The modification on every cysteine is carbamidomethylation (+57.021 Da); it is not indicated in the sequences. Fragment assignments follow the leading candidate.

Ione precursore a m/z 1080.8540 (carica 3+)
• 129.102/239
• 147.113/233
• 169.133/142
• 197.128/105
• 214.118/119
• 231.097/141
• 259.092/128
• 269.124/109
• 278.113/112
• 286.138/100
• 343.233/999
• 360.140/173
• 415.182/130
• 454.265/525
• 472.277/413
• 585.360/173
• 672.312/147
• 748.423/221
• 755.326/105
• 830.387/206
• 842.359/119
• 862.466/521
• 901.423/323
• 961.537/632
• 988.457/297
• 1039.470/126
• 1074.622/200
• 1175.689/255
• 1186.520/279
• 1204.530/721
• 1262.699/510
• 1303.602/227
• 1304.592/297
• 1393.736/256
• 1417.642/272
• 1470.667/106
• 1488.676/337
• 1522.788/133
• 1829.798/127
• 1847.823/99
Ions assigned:
m/z 147.113: y1
m/z 343.233: y3
m/z 472.277: y4
m/z 585.360: y5
m/z 748.423: y6
m/z 862.466: y7
m/z 961.537: y8
m/z 1074.622: y9
m/z 1262.699: y11
m/z 1393.736: y12
m/z 1522.788: y13
m/z 672.312: b6
m/z 830.387: b8
m/z 901.423: b9
m/z 988.457: b10
m/z 1204.530: b12
m/z 1303.602: b13
m/z 1417.642: b14
m/z 1488.676: b15
m/z 1847.823: b18
m/z 129.102: y1-H2O
m/z 454.265: y4-H2O
m/z 1186.520: b12-H2O
m/z 1470.667: b15-H2O
m/z 1829.798: b18-H2O
m/z 169.133: PV-CO internal
m/z 197.128: PV internal
m/z 214.118: VN internal
m/z 231.097: TE internal
m/z 259.092: EE internal
m/z 278.113: NY internal
m/z 360.140: TEE internal
m/z 415.182: PTTD internal
Proposed peptide: KPTTDEGTASSEVNATEEMSTLVNYIEPVK
Est. probability: 99%
Modified residues: none
Chemical formula: C137H222N34O54S
Monoisotopic mass: 3239.5391 Da
Precursor mass error: +0.3 ppm
Matched intensity: 89%
Neutral mass: 3239.540 Da
Order not shown by the fragments: K1-E6, G7-T8, S11-E12, T16-E17, S20-T21, P28-V29

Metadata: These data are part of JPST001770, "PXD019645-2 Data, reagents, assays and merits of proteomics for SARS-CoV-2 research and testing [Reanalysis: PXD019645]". Proteins were cut into peptides with trypsin. The instrument in this experiment was Orbitrap Fusion Lumos.